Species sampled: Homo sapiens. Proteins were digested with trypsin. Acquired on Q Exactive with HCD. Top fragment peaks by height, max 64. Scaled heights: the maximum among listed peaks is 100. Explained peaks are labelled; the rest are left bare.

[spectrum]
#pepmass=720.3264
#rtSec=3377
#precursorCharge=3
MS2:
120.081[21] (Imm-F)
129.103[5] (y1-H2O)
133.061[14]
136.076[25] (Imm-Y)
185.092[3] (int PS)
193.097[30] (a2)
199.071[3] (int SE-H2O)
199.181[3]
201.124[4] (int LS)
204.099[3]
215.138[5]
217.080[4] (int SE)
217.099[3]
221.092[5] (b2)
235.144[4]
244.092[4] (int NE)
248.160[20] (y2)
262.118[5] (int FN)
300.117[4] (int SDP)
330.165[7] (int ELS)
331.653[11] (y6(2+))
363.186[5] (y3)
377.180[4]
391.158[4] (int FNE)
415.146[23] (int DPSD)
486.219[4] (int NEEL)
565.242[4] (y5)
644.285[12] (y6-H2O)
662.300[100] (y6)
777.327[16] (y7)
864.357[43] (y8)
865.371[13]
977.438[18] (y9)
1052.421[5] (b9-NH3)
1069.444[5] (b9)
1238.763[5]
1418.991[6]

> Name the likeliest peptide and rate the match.
1) GYFNEELSEILSDPSDDTK - 0.99